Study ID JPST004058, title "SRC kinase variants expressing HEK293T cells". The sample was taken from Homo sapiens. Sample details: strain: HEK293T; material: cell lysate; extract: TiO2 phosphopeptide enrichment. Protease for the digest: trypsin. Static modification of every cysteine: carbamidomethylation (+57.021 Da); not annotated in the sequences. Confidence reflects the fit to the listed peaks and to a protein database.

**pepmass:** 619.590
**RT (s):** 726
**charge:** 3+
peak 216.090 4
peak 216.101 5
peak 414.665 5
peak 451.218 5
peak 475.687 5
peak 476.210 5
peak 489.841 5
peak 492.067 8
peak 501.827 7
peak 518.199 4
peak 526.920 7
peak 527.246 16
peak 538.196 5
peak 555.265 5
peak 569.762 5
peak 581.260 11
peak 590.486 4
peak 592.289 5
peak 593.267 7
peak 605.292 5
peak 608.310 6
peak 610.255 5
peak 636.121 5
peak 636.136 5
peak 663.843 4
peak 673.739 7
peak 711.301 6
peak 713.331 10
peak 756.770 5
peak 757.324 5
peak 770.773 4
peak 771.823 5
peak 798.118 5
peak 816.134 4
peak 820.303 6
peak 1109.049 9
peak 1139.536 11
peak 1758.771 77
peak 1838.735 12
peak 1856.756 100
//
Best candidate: (-17.03)-QS(+79.97)PGPGHRS(+79.97)PDSGHVAK, 0.55 or (-17.03)-QS(+79.97)PGPGHRSPDS(+79.97)GHVAK, 0.30
The doubt is over which residue is modified.
Neutral mass: 1855.748 Da
Annotated peaks for the first candidate: 663.843: y13-H3PO4++, 673.739: b12++, 770.773: b14++, 820.303: b15++, 1856.756: precursor